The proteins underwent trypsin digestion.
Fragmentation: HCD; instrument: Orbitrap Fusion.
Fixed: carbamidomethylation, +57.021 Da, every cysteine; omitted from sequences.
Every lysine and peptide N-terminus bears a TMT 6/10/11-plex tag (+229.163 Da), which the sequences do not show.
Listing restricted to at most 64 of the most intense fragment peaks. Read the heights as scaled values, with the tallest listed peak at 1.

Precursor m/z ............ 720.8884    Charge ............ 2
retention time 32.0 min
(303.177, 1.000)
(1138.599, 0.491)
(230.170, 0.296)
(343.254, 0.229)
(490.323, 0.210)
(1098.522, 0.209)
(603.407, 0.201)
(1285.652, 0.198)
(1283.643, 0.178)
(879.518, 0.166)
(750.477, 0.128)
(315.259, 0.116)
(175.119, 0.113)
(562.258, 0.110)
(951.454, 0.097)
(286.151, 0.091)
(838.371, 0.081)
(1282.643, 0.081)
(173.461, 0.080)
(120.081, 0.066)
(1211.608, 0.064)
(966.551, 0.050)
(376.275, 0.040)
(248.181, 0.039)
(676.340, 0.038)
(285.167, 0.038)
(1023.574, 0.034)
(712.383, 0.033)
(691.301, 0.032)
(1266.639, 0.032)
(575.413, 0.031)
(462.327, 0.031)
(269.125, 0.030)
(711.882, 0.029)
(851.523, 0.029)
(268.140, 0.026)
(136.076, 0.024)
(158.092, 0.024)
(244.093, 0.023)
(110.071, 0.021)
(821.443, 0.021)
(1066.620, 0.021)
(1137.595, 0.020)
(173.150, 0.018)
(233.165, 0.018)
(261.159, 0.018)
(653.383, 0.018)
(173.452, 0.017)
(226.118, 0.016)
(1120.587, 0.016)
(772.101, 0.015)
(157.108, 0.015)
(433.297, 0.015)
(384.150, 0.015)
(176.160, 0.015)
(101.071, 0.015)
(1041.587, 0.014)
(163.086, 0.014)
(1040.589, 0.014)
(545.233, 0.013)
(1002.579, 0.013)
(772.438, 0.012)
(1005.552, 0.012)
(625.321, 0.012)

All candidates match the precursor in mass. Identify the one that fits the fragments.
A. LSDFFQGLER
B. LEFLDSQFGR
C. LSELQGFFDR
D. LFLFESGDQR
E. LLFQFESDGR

LFLFESGDQR, listed as D. Match counts for b and y ions: 5 for A, 4 for B, 4 for C, 15 for D and 6 for E.

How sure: 0.99
Peak assignments: 303.18: y2 | 1138.60: b8 | 230.17: tag ion | 343.25: b1 | 490.32: b2 | 1098.52: y9 | 603.41: b3 | 879.52: b5 | 750.48: b4 | 315.26: a1 | 175.12: y1 | 562.26: y5 | 951.45: y8 | 286.15: y2-NH3 | 838.37: y7 | 120.08: imm F | 966.55: b6 | 285.17: y2-H2O | 1023.57: b7 | 712.38: parent-H2O++ isotope | 691.30: y6 | 575.41: a3 | 462.33: a2 | 711.88: parent-H2O++ | 851.52: a5 | 158.09: y1-NH3 | 244.09: internal DQ | 233.17: internal FL-CO | 261.16: internal FL | 1120.59: b8-H2O | 157.11: y1-H2O | 101.07: imm Q | 545.23: y5-NH3 | 1005.55: b7-H2O